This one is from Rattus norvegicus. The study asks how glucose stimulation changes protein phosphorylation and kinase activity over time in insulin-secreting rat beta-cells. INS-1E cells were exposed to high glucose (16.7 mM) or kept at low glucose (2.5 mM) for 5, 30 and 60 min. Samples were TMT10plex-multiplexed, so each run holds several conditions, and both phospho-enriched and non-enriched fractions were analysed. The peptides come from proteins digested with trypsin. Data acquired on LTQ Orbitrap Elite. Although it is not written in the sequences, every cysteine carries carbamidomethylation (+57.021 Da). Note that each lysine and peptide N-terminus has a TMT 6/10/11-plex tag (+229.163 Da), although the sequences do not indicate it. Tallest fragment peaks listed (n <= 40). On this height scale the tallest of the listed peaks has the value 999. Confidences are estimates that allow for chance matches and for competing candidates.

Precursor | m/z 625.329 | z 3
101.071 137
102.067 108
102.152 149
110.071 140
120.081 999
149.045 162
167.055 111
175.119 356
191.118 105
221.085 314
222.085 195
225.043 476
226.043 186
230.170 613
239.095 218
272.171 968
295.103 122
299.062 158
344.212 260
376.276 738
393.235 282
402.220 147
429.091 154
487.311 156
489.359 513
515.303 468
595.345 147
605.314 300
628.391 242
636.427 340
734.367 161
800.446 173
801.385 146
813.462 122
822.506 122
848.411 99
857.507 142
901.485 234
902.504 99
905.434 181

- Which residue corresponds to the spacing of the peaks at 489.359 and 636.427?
  The spacing comes out at 147.068. That corresponds to phenylalanine (F), residue mass 147.068.

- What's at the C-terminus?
  Lysine, symbol K.

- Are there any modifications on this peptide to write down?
  No, there is none to report.

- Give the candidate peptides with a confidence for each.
  - YPDENGFDAFLK - 99%

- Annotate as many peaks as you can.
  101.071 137 unassigned
102.067 108 unassigned
102.152 149 unassigned
110.071 140 unassigned
120.081 999 immonium F
149.045 162 unassigned
167.055 111 unassigned
175.119 356 unassigned
191.118 105 unassigned
221.085 314 unassigned
222.085 195 unassigned
225.043 476 unassigned
226.043 186 unassigned
230.170 613 tag ion
239.095 218 unassigned
272.171 968 unassigned
295.103 122 unassigned
299.062 158 unassigned
344.212 260 unassigned
376.276 738 y1
393.235 282 b1
402.220 147 unassigned
429.091 154 unassigned
487.311 156 unassigned
489.359 513 y2
515.303 468 unassigned
595.345 147 unassigned
605.314 300 b3
628.391 242 unassigned
636.427 340 y3
734.367 161 b4
800.446 173 unassigned
801.385 146 unassigned
813.462 122 unassigned
822.506 122 y5
848.411 99 b5
857.507 142 unassigned
901.485 234 unassigned
902.504 99 unassigned
905.434 181 b6